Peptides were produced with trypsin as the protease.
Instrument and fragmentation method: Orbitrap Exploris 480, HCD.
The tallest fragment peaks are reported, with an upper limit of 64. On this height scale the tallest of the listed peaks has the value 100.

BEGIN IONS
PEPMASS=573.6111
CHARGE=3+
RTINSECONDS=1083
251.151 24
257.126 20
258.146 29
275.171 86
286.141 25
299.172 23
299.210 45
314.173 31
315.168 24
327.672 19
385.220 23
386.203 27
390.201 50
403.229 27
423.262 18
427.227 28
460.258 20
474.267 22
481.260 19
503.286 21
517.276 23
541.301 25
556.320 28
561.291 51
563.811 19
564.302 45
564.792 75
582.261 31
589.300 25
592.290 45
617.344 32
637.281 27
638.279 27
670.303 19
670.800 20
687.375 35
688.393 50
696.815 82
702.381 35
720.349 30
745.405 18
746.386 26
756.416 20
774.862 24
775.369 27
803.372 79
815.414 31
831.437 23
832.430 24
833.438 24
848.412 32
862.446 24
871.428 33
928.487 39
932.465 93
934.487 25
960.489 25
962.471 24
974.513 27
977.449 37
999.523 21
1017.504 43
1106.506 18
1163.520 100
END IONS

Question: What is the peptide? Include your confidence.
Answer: LGGVTQGEEC(cam)AGHYLK (99%)

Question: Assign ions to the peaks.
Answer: 258.146 (internal GVT), 315.168 (internal GGVT), 386.203 (internal GVTQ), 423.262 (y3), 582.261 (y10^2), 617.344 (y5), 637.281 (y11-H2O^2), 696.815 (y12^2), 774.862 (y14^2), 775.369 (y14^2 iso1), 803.372 (y15^2), 848.412 (y7), 871.428 (b9), 977.449 (y8), 1106.506 (y9), 1163.520 (y10)
Apparently also in the isolation window: LAELQGMQTR, 2+, precursor 573.80. Ions: 314.173 (b3), 592.290 (y5), 720.349 (y6), 833.438 (y7), 962.471 (y8)